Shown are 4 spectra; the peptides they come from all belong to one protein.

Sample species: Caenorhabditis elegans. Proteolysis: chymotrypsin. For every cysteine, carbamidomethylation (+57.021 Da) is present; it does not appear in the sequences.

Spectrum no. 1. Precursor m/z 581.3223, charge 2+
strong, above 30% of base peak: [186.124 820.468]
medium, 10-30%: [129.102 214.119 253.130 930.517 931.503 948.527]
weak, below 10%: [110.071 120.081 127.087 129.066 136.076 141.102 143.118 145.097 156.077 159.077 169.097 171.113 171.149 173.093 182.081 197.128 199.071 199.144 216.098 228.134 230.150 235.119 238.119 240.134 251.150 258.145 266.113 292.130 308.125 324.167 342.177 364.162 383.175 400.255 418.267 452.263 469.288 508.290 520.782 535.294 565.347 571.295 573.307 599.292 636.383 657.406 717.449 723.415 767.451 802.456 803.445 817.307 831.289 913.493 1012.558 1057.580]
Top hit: NVQPSKRLGY, probability 99%
Assigned peaks:
- 182.081: y1
- 508.290: y4
- 636.383: y5
- 723.415: y6
- 820.468: y7
- 948.527: y8
- 214.119: b2
- 342.177: b3
- 802.456: y7-18
- 803.445: y7-17
- 930.517: y8-18
- 931.503: y8-17
- 324.167: b3-18
- 186.124: a2
- 143.118: internal-LG-28
- 171.113: internal-LG
- 228.134: internal-VQ
- 469.288: internal-PSKR
- 136.076: immonium Y

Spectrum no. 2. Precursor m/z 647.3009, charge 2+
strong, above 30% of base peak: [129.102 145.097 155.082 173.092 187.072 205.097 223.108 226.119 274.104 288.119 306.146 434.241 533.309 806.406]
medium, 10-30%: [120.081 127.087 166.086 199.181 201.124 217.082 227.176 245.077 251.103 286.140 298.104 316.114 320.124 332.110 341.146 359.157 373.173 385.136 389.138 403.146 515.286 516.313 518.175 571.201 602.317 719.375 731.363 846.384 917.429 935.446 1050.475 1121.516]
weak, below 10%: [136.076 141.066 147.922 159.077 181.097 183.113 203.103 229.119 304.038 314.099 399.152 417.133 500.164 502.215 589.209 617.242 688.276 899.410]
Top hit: ATADESGEVKTW, probability 99%
Assigned peaks:
- 205.097: y1
- 306.146: y2
- 434.241: y3
- 533.309: y4
- 719.375: y6
- 806.406: y7
- 935.446: y8
- 1050.475: y9
- 1121.516: y10
- 173.092: b2
- 359.157: b4
- 155.082: b2-18
- 226.119: b3-18
- 341.146: b4-18
- 145.097: a2
- 159.077: internal-AD-28
- 187.072: internal-AD
- 201.124: internal-EV-28
- 217.082: internal-ES
- 229.119: internal-EV
- 245.077: internal-DE
- 274.104: internal-ESG
- 286.140: internal-GEV
- 288.119: internal-TAD
- 298.104: internal-ADE-18
- 314.099: internal-DES-18
- 316.114: internal-ADE
- 332.110: internal-DES
- 373.173: internal-SGEV
- 403.146: internal-ADES

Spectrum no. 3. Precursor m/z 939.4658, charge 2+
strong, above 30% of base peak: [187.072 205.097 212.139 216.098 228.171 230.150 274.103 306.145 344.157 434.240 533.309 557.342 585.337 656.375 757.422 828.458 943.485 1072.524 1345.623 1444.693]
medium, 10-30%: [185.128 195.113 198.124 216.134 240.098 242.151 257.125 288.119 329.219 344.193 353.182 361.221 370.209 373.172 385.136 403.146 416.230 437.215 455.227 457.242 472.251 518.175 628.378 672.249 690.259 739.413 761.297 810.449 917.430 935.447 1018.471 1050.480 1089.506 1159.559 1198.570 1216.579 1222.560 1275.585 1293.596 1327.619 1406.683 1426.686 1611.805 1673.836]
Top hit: KSQQLATADESGEVKTW, probability 99%
Assigned peaks:
- 205.097: y1
- 306.145: y2
- 434.240: y3
- 533.309: y4
- 935.447: y8
- 1050.480: y9
- 1222.560: y11
- 1293.596: y12
- 1406.683: y13
- 216.134: b2
- 344.193: b3
- 472.251: b4
- 585.337: b5
- 656.375: b6
- 757.422: b7
- 828.458: b8
- 943.485: b9
- 1072.524: b10
- 1159.559: b11
- 1216.579: b12
- 1345.623: b13
- 1444.693: b14
- 1673.836: b16
- 416.230: y3-18
- 917.430: y8-18
- 1275.585: y12-18
- 198.124: b2-18
- 455.227: b4-17
- 739.413: b7-18
- 810.449: b8-18
- 1198.570: b12-18
- 1327.619: b13-18
- 1426.686: b14-18
- 557.342: a5
- 628.378: a6
- 185.128: internal-LA
- 187.072: internal-AD
- 212.139: internal-KT-18
- 216.098: internal-SQ
- 228.171: internal-VK
- 230.150: internal-KT
- 242.151: internal-QL
- 257.125: internal-QQ
- 274.103: internal-ESG
- 288.119: internal-TAD
- 329.219: internal-VKT
- 344.157: internal-SQQ
- 370.209: internal-QQL
- 373.172: internal-SGEV
- 403.146: internal-ADES
- 457.242: internal-SQQL

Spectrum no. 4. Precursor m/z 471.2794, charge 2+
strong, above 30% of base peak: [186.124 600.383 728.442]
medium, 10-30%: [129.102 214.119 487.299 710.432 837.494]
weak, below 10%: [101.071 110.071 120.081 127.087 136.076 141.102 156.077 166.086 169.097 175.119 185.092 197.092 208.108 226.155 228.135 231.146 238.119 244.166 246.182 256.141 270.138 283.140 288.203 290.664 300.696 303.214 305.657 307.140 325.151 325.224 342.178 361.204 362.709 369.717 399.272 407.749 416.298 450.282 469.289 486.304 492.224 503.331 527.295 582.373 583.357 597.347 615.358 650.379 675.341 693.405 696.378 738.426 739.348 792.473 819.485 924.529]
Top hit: NVQPSKRL, probability 99%
Assigned peaks:
- 288.203: y2
- 416.298: y3
- 503.331: y4
- 600.383: y5
- 300.696: y5^2+
- 728.442: y6
- 214.119: b2
- 342.178: b3
- 399.272: y3-17
- 486.304: y4-17
- 582.373: y5-18
- 583.357: y5-17
- 710.432: y6-18
- 197.092: b2-17
- 325.151: b3-17
- 186.124: a2
- 185.092: internal-PS
- 228.135: internal-VQ
- 469.289: internal-PSKR
- 101.071: immonium Q

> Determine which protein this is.
WD repeat-containing protein 55 (3E324, G5EEZ4).

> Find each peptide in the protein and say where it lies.
KSQQLATADESGEVKTW (109-125), ATADESGEVKTW (114-125), NVQPSKRL (256-263), NVQPSKRLGY (256-265).

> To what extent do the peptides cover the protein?
Sequence coverage: 27/383 residues, 7%.